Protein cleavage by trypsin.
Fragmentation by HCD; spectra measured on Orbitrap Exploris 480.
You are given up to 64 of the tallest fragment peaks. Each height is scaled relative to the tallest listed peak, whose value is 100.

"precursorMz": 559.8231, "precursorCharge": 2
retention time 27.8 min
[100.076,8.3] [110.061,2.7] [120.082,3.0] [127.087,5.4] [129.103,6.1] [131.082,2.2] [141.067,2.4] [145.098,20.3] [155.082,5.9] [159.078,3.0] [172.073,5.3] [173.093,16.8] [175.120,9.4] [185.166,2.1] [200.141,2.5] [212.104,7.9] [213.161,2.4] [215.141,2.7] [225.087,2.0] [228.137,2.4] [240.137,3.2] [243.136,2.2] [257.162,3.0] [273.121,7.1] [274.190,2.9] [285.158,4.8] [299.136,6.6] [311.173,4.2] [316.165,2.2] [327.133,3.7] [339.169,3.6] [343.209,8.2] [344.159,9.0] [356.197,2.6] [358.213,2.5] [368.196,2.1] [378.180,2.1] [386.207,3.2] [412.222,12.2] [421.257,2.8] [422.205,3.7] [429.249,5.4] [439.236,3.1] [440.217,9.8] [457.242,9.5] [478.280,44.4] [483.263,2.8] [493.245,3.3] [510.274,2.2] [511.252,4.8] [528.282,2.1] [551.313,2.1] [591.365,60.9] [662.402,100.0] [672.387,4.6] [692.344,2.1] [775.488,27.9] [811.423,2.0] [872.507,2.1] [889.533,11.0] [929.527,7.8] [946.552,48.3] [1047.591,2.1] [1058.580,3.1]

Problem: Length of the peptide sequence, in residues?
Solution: It contains 11 residues.

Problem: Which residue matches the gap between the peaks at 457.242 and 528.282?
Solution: Observed difference: 71.040. Matching residue: alanine (A). Residue mass: 71.037.

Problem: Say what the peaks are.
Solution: 120.082 = imm(F); 131.082 = int. TG-CO; 141.067 = int. TG-H2O; 145.098 = a(2); 155.082 = b(2)-H2O; 159.078 = int. TG; 172.073 = int. GN; 173.093 = b(2); 175.120 = y(1); 200.141 = int. NL-CO; 212.104 = b(3)-H2O; 228.137 = int. NL; 257.162 = y(2)-NH3; 273.121 = int. TGN; 274.190 = y(2); 285.158 = int. GNL; 316.165 = a(4); 327.133 = b(4)-NH3; 344.159 = b(4); 356.197 = int. GNLA; 386.207 = int. TGNL; 421.257 = y(3); 429.249 = a(5); 439.236 = b(5)-H2O; 440.217 = b(5)-NH3; 457.242 = b(5); 478.280 = y(4); 510.274 = b(6)-H2O; 511.252 = b(6)-NH3; 528.282 = b(6); 551.313 = parent-NH3 2+; 591.365 = y(5); 662.402 = y(6); 775.488 = y(7); 872.507 = y(8)-NH3; 889.533 = y(8); 929.527 = y(9)-NH3; 946.552 = y(9)

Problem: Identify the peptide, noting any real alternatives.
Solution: ATGNLALGFVR (confidence 99%)

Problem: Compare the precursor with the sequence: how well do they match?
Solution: Calculated m/z: 559.8195; error: +6.5 ppm.

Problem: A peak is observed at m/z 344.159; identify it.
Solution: For m/z 344.159, the assignment is b(4): the first 4 residues (ATGN), charge 1+.